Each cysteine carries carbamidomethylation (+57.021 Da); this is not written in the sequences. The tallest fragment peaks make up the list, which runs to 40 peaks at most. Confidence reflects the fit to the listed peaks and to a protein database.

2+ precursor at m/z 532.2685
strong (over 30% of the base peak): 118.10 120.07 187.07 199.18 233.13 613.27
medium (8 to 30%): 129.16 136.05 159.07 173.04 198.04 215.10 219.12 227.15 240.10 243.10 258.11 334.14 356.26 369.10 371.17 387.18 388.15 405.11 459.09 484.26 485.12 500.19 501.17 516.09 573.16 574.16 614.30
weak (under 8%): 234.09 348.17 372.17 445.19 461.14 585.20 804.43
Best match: LLEQEFADV - 99%
Elemental formula: C48H74N10O17
Monoisotopic mass: 1062.5233 Da
Error: -0.8 ppm
Bond coverage: 6 of 8
Source protein: Cornulin (CRNN, Q9UBG3)
Species: Homo sapiens
Measured neutral mass: 1062.522 Da
Order not shown by the fragments: F6-A7
Fragment assignments:
118.10  y1
120.07  immonium F
199.18  a2
215.10  y2-18
227.15  b2
233.13  y2
356.26  b3
484.26  b4
613.27  b5
614.30  b5 isotope

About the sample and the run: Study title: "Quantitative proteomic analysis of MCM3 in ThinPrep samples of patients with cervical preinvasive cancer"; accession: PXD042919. Sample species: Homo sapiens. The sample: material: cervical cytology cells (ThinPrep liquid-based sample); method: Orbitrap Fusion Lumos, DDA. Peptides were generated by digestion with trypsin. Fragment m/z values are accurate only to about 0.5.